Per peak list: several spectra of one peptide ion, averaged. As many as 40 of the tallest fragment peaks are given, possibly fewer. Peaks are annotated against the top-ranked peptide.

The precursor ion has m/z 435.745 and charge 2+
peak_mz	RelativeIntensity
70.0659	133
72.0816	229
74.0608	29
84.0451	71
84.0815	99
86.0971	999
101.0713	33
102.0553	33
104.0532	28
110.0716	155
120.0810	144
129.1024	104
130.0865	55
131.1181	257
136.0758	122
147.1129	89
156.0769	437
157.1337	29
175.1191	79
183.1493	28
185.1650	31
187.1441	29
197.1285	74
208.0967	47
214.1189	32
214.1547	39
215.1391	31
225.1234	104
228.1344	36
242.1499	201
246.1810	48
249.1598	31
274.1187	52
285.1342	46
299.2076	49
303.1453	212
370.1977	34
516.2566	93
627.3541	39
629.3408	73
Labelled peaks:
m/z 156.0769: y1 +H
m/z 303.1453: y2 +F
m/z 516.2566: y5 +GGV
m/z 629.3408: y6 +L
m/z 242.1499: b2 +LQ
m/z 285.1342: y2-H2O
m/z 225.1234: b2-NH3
m/z 214.1547: a2
m/z 214.1189: int. GGV
m/z 228.1344: int. LGG
m/z 72.0816: V immonium
m/z 84.0451: Q-NH3 immonium
m/z 86.0971: L/I immonium
m/z 101.0713: Q immonium
m/z 110.0716: H immonium
m/z 120.0810: F immonium
Match: LQLGGVFH [secure]
Elemental formula: C41H63N11O10; Bond coverage: 4 of 7; From protein: tRNA (guanine-N(7)-)-methyltransferase (trmB, P0A8I5); Position in protein: 169-176; Species: Escherichia coli; Order taken from the database: L1-Q2, G4-V6

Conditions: The sample originates from Escherichia coli. Dissociation method: HCD.